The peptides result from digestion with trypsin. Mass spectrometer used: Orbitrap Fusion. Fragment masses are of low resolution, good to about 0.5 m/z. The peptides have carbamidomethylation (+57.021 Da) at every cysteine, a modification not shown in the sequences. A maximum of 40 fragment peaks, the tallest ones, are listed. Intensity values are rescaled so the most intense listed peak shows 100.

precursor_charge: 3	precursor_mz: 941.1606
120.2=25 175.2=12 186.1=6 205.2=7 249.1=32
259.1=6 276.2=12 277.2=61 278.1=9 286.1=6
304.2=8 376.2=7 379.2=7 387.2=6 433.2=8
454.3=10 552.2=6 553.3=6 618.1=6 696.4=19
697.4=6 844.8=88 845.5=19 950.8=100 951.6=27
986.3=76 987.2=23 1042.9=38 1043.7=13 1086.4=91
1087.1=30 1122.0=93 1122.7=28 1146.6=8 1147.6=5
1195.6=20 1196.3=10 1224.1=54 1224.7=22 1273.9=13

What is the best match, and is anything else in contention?
FEVGFASLAPDLQVLAPVRDYAWTR (0.99)

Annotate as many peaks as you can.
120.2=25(imm. F) 175.2=12(y1+) 186.1=6(?) 205.2=7(?) 249.1=32(a2+)
259.1=6(?) 276.2=12(y2+) 277.2=61(b2+) 278.1=9(?) 286.1=6(?)
304.2=8(?) 376.2=7(b3+) 379.2=7(?) 387.2=6(?) 433.2=8(b4+)
454.3=10(?) 552.2=6(a5+) 553.3=6(?) 618.1=6(y10++) 696.4=19(y5+)
697.4=6(y5+ isotope) 844.8=88(y14++) 845.5=19(?) 950.8=100(y16++) 951.6=27(?)
986.3=76(y17++) 987.2=23(?) 1042.9=38(y18++) 1043.7=13(?) 1086.4=91(y19++)
1087.1=30(?) 1122.0=93(y20++) 1122.7=28(?) 1146.6=8(y9-NH3+) 1147.6=5(y9-NH3+ isotope)
1195.6=20(y21++) 1196.3=10(?) 1224.1=54(y22++) 1224.7=22(?) 1273.9=13(b23++)

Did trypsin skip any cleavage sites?
Yes, 1: after R19.

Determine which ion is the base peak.
Ion y16++ is the peak at m/z 950.8: the last 16 residues (PDLQVLAPVRDYAWTR), charge 2+.

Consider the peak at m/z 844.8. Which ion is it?
m/z 844.8 represents y14++, namely the last 14 residues (LQVLAPVRDYAWTR), charge 2+.

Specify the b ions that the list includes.
b2, b3, b4 and b23.